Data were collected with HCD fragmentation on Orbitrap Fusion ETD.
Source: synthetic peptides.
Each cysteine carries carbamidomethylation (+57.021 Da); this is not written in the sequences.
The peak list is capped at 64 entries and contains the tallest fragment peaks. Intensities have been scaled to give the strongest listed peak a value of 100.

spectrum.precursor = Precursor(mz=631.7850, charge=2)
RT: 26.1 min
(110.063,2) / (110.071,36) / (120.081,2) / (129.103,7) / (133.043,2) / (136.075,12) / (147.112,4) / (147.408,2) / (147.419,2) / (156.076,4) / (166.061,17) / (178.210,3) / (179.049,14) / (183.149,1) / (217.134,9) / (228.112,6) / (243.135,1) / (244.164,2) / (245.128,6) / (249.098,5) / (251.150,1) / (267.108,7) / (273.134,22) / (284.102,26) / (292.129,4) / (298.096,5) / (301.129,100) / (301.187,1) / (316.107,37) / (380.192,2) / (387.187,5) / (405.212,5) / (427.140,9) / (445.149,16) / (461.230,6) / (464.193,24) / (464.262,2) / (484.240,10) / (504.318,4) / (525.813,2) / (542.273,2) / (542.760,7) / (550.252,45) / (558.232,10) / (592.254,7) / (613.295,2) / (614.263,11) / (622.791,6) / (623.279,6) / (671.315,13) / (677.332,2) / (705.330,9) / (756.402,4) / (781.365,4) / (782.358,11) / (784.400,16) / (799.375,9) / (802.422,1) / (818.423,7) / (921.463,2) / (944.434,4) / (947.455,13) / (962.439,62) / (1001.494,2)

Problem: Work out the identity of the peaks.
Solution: 179.05 is y1 +C, 316.11 is y2 +H, 445.15 is y3 +E, 558.23 is y4 +I, 671.32 is y5 +L, 799.38 is y6 +Q, 962.44 is y7 +Y, 550.25 is y8++ +H, 301.13 is b2 +YH, 464.19 is b3 +Y, 592.25 is b4 +Q, 705.33 is b5 +L, 818.42 is b6 +I, 947.46 is b7 +E, 542.76 is b8++ +H, 298.10 is y2-H2O, 427.14 is y3-H2O, 781.37 is y6-H2O, 782.36 is y6-NH3, 944.43 is y7-H2O, 273.13 is a2, 677.33 is a5, 623.28 is parent-NH3++, 243.14 is internal IE, 249.10 is internal EH-H2O, 267.11 is internal EH, 292.13 is internal YQ, 380.19 is internal IEH, 405.21 is internal YQL, 542.27 is internal HYQL, 110.07 is H immonium, 133.04 is C(cam) immonium, 136.08 is Y immonium

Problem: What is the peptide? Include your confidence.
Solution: YHYQLIEHC
Confidence in the match: almost certain, 99%

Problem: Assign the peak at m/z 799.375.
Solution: m/z 799.375 is assigned as y6, that is, the last 6 residues (QLIEHC), charge 1+.

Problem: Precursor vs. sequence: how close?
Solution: The m/z should be 631.7848 in theory, so the error is +0.4 ppm.

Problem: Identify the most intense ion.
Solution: The m/z 301.129 peak is b2, meaning the first 2 residues (YH), charge 1+.